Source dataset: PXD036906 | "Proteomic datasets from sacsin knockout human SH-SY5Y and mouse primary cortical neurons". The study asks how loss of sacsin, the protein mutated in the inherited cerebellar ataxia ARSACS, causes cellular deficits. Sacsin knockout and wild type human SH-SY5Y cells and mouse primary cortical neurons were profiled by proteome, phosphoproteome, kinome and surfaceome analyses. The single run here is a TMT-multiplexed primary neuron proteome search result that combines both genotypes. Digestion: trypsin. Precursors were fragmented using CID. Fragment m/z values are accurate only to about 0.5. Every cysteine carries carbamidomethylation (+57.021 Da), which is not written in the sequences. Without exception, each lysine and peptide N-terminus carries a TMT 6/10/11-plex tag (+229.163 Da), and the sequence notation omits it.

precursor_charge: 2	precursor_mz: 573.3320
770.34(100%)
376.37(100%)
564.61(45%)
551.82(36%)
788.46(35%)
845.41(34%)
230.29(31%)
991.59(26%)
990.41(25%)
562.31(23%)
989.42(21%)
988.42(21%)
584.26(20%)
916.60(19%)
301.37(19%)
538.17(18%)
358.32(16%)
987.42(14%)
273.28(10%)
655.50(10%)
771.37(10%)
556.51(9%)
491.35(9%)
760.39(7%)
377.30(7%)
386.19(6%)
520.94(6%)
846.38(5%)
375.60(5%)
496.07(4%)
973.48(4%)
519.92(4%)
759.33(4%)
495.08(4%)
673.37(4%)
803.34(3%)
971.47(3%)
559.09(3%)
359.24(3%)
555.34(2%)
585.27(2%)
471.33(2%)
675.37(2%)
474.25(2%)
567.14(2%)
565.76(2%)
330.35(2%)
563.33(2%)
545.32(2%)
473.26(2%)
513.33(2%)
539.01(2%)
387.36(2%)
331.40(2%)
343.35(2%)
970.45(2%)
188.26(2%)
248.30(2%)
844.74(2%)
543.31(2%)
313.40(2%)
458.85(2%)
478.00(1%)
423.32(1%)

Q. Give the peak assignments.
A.
- y1, 376.37
- y2, 491.35
- y3, 562.31
- y5, 788.46
- y6, 845.41
- b1, 301.37
- b2, 358.32
- b4, 584.26
- b5, 655.50
- b6, 770.34
- y2-H2O, 473.26
- y2-NH3, 474.25
- y3-NH3, 545.32
- y4-H2O, 673.37
- a1, 273.28
- a2, 330.35
- precursor-H2O 2+, 564.61
- y1 iso1, 377.30
- y3 iso1, 563.33
- b4 iso1, 585.27
- b6 iso1, 771.37
- y6 iso1, 846.38

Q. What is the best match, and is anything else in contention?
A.
  AGPEADK (very strong)

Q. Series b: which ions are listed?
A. b1, b2, b4, b5 and b6.

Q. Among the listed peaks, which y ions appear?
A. y1, y2, y3, y5 and y6.

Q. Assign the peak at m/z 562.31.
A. Peak m/z 562.31 -> y3: the last 3 residues (ADK), charge 1+.

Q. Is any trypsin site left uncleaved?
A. There are none.